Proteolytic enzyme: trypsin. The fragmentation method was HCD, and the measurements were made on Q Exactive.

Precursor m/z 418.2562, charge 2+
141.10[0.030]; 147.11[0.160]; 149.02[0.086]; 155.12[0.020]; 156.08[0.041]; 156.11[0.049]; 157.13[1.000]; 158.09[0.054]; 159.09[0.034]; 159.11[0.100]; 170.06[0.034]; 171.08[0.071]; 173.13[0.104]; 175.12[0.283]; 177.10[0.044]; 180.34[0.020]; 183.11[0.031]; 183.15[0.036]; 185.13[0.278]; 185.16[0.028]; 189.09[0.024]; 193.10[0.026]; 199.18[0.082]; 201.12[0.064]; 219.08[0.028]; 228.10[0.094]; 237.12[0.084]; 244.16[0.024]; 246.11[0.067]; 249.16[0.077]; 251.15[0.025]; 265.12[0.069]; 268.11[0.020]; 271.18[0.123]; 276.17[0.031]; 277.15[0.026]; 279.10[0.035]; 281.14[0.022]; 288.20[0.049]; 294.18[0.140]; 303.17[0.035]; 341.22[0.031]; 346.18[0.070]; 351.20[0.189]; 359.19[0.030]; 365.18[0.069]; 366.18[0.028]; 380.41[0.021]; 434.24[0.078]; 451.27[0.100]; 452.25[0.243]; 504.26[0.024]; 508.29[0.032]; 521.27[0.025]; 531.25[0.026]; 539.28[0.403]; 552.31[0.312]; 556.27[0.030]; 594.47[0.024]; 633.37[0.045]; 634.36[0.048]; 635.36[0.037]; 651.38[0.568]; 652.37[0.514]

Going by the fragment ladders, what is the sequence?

For precursor m/z 418.2562 and charge 2+: neutral mass 834.498 Da.

y fragments, read from the C-terminus, starting with one water and one proton (19.018):
y1 175.12: +156.10 = R
y2 288.20: +113.08 = L/I
y3 451.27: +163.07 = Y
y4 552.31: +101.04 = T
y5 651.38: +99.07 = V
From the final y ion to the full peptide (MH+): 184.13 = a gap (could be A + L/I, in either order)

The steps fix [184.13 Da]VTYLR, where a mass stands for residues that they leave open. Leu and Ile weigh the same, so both are written L.

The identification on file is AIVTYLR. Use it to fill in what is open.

184.13 = AI (calculated 184.121)
The whole peptide comes to 834.496 Da, against 834.498 measured.

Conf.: secure
Interpreted peaks: {"157.13": "a2", "651.38": "y5", "552.31": "y4", "175.12": "y1", "185.13": "b2", "271.18": "y2-NH3", "173.13": "VT-CO internal", "451.27": "y3", "237.12": "TY-CO internal", "434.24": "y3-NH3", "249.16": "YL-CO internal", "265.12": "TY internal", "201.12": "VT internal", "158.09": "y1-NH3", "288.20": "y2", "633.37": "y5-H2O", "183.11": "VT-H2O internal", "277.15": "YL internal"}